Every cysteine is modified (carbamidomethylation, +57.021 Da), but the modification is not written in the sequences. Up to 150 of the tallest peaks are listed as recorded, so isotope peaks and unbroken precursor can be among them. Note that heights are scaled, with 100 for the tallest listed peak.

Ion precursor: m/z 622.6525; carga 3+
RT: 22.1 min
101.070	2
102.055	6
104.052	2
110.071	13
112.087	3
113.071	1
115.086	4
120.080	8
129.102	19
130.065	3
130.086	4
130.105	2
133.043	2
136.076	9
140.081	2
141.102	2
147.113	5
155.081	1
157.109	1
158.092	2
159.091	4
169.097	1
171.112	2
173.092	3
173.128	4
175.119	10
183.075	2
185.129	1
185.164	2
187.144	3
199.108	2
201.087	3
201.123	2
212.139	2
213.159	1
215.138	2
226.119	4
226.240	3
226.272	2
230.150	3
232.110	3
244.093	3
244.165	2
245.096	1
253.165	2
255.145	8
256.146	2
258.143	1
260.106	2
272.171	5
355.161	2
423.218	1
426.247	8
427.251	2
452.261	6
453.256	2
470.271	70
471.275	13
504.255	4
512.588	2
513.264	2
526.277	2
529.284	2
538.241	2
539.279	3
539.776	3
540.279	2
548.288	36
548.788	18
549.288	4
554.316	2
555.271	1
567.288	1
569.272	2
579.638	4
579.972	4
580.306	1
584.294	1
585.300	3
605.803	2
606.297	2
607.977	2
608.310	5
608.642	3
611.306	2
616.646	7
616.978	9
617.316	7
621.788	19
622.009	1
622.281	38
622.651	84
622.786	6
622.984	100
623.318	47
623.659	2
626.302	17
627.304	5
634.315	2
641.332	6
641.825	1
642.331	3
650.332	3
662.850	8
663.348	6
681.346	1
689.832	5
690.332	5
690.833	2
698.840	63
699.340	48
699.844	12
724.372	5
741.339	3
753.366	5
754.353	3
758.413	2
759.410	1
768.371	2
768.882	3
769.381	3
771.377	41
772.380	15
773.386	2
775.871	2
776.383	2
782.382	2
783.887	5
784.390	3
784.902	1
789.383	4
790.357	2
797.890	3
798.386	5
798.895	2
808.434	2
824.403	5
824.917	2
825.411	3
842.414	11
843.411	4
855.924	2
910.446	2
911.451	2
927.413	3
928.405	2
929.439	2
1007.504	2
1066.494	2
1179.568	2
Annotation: y1 +R (175.12) | y2 +P (272.17) | y5 +DPT (585.30) | y9 2+ (548.29) | y10 2+ +D (605.80) | y14 3+ (579.64) | b2 +EA (201.09) | b4 +LR (470.27) | b6 +WD (771.38) | b7 +A (842.41) | b10 2+ +PWR (641.33) | b11 2+ +D (698.84) | b13 2+ +PT (797.89) | y1-H2O (157.11) | y1-NH3 (158.09) | y2-NH3 (255.15) | y5-H2O (567.29) | y6-NH3 (724.37) | y7-NH3 (910.45) | y8-NH3 (1007.50) | y8-NH3 2+ (504.26) | y9-H2O 2+ (539.28) | y12-NH3 2+ (768.37) | y13-NH3 2+ (824.92) | b2-H2O (183.08) | b4-H2O (452.26) | b6-H2O (753.37) | b6-NH3 (754.35) | b7-H2O (824.40) | b11-H2O 2+ (689.83) | b13-NH3 2+ (789.38) | a1 (102.06) | a2 (173.09) | precursor-H2O 3+ (616.65) | precursor-NH3 3+ (616.98) | precursor 3+ (622.65) | int AP-CO (141.10) | int AP (169.10) | int PT-CO (171.11) | int AL (185.13) | int PT (199.11) | int PWRD (555.27) | imm. R-NH3 (112.09) | imm. W (159.09) | y2-NH3 isotope (256.15) | b4 isotope (471.28) | y9-H2O 2+ isotope (539.78) | y9-H2O 2+ 2nd isotope (540.28) | y9 2+ isotope (548.79) | y9 2+ 2nd isotope (549.29) | y14 3+ isotope (579.97) | y14 3+ 2nd isotope (580.31) | precursor-NH3 3+ isotope (617.32) | precursor 3+ isotope (622.98) | precursor 3+ 2nd isotope (623.32) | b11-H2O 2+ isotope (690.33) | b11-H2O 2+ 2nd isotope (690.83) | b11 2+ isotope (699.34) | b11 2+ 2nd isotope (699.84) | b6 isotope (772.38) | b6 2nd isotope (773.39) | b13 2+ isotope (798.39) | b13 2+ 2nd isotope (798.90) | y13-NH3 2+ isotope (825.41) | b7 isotope (843.41) | y7-NH3 isotope (911.45)
Assignment: EALRWDAPWRDPTPR
Confidence: confident
Modified residues: none | Molecular formula: C84H124N26O23 | Calculated mass: 1864.9333 Da | Precursor error: +1.3 ppm | Explained intensity: 70% | Cleavages seen: 10 of 14 | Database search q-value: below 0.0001 | Observed mass: 1864.936 Da

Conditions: For digestion, trypsin was used. Mass spectrometer: Orbitrap Exploris 480.